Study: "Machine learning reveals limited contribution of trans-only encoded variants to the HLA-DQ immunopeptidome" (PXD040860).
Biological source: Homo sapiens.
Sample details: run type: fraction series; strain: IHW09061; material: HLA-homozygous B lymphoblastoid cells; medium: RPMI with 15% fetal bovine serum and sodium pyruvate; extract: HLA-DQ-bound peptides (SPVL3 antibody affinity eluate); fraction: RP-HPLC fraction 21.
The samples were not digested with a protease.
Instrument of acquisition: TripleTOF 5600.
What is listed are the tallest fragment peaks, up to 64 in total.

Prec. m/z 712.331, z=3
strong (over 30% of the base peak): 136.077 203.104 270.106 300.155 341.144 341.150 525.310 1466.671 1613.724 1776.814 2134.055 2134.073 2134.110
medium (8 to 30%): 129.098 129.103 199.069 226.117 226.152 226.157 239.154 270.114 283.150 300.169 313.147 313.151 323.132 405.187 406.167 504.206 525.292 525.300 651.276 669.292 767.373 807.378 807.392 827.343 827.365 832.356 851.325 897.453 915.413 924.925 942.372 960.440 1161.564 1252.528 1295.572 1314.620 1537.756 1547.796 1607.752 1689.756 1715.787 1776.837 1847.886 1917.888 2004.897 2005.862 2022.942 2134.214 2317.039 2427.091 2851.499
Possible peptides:
1. ESAAYFDYKDESGFPKPPS, probability 0.90
Mods: none
Bond coverage: 8 of 18
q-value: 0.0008
Precursor neutral mass: 2133.971 Da
Assignments: 136.077 Imm-Y, 199.069 b2-H2O, 203.104 y2, 226.157 PK internal, 270.106 b3-H2O, 300.155 y3, 341.144 b4-H2O, 504.206 b5-H2O, 525.300 y5, 651.276 b6-H2O, 669.292 b6, 807.378 y14^2, 915.413 y16-H2O^2, 1466.671 y13, 1613.724 y14, 1689.756 b15-H2O, 1776.814 y15, 1847.886 y16, 2005.862 y18